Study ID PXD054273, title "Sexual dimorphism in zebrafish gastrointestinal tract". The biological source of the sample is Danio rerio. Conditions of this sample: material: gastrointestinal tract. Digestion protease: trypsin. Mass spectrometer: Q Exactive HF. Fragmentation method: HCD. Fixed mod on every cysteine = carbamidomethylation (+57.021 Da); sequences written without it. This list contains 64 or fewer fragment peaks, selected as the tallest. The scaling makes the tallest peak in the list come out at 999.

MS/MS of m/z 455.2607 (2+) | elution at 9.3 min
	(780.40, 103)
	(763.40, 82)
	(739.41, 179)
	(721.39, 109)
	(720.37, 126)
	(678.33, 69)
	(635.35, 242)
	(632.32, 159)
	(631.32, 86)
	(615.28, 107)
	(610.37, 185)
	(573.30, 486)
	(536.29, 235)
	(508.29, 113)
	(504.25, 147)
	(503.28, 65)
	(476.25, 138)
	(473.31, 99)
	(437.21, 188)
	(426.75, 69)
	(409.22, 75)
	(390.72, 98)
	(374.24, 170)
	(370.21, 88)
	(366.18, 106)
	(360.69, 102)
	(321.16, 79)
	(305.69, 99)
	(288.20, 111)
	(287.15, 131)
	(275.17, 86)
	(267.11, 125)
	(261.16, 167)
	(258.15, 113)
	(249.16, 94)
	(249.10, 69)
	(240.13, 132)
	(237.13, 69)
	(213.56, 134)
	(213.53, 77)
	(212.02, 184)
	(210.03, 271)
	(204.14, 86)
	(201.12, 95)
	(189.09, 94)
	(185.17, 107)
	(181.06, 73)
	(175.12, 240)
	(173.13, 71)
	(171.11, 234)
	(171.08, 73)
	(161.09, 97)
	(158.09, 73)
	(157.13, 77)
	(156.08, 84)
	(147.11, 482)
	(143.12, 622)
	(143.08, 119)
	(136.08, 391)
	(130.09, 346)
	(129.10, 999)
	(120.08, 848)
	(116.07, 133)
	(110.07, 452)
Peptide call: GLEHVVQK
Confidence: 0.99
Could also be: none in contention
Modifications: none | Explained intensity: 47% | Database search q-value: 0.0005 | Protein match: EMILIN-1b precursor (emilin1b, A0A8M1NAR4) | Protein positions: 697-704 | Species: Danio rerio
Ion assignments: H immonium at 110.07 | y1-H2O+ at 129.10 | y1-NH3+ at 130.09 | a2+ at 143.12 | y1+ at 147.11 | b2+ at 171.11 | y2-NH3+ at 258.15 | y2+ at 275.17 | y5++ at 305.69 | internal-EHV at 366.18 | y6++ at 370.21 | y3+ at 374.24 | a4+ at 409.22 | y7++ at 426.75 | b4+ at 437.21 | y4+ at 473.31 | a5+ at 508.29 | b5+ at 536.29 | y5+ at 610.37 | b6+ at 635.35 | y6-H2O+ at 721.39 | y6+ at 739.41 | b7+ at 763.40